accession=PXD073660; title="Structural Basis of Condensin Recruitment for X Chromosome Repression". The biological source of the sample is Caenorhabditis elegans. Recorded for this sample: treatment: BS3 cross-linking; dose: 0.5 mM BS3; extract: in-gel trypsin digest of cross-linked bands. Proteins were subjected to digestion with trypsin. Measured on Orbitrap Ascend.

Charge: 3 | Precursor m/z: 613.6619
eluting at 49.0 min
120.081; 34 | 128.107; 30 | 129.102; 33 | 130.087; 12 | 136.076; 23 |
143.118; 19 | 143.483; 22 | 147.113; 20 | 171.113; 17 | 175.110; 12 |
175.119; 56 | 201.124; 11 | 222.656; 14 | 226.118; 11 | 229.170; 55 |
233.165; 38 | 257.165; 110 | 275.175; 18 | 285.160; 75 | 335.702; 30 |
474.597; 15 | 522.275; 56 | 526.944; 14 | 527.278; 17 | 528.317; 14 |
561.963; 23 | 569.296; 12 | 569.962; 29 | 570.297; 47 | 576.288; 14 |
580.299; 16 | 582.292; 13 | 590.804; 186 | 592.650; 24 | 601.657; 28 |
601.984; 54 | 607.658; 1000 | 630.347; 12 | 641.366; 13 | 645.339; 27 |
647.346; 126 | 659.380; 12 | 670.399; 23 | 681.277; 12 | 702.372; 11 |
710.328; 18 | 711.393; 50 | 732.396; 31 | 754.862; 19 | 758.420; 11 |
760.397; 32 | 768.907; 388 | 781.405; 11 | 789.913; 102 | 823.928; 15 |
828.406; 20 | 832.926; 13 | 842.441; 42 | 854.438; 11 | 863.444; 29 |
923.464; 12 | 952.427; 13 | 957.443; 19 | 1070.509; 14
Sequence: (+42.01)-LFDKIHC(+57.02)VNPEIRR (prob. 85%)
Backbone bonds with an ion: 9 of 13; Organism: Caenorhabditis elegans; Precursor neutral mass: 1837.964 Da; Residues whose order the peaks leave open: C7-N9, P10-E11, I12-R13
Fragment assignments: precursor-H2O(3+) at 607.658 | y12(2+) at 768.907 | y9(2+) at 590.804 | y10(2+) at 647.346 | b2-H2O at 285.160 | y8(2+) at 522.275 | y1 at 175.119 | y11(2+) at 711.393 | y13(2+) at 842.441 | imm(F) at 120.081 | y12-NH3(2+) at 760.397 | a1 at 128.107 | y5(2+) at 335.702 | y13(3+) at 561.963 | y5 at 670.399 | a2 at 275.175 | y11(3+) at 474.597 | b13-H2O(2+) at 823.928 | b9-H2O(2+) at 576.288 | y3(2+) at 222.656 | b5-H2O at 641.366 | b13(2+) at 832.926 | y9-NH3(2+) at 582.292 | b5 at 659.380